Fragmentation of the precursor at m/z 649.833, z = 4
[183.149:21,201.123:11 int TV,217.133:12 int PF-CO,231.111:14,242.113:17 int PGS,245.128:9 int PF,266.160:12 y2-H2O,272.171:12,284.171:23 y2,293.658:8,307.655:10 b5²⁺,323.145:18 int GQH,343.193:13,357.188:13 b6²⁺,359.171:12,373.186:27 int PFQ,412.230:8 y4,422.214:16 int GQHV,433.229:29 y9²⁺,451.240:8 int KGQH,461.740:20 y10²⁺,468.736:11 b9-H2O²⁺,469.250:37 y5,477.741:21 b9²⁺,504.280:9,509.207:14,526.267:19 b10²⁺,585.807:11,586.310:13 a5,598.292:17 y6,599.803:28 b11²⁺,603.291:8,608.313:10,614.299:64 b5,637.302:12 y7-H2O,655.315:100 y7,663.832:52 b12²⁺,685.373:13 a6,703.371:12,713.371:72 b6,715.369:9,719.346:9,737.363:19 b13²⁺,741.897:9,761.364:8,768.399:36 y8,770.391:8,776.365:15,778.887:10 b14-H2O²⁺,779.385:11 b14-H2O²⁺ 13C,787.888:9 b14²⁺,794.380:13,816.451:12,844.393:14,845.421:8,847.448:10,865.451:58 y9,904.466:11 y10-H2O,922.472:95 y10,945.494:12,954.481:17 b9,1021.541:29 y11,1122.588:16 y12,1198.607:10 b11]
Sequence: YKGQHVPGSPFQFTVGPLGEGGAHK isolated at M+1 90%
Molecular formula: C119H175N33O33
Intensity explained: 79%
Bond coverage: 16 of 24
Organism: Homo sapiens
Neutral mass: 2595.303 Da (M+1 peak)
Order not fixed by the main ion series: Y1-H5, P7-S9, G22-A23, H24-K25

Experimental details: Material from Homo sapiens was analysed. Sample details: clinical group: rheumatoid arthritis; material: CD19+ B cells; treatment: tocilizumab; time: 4 months; method: LC-MS/MS Q Exactive. Digestion: trypsin. Fragmentation: HCD.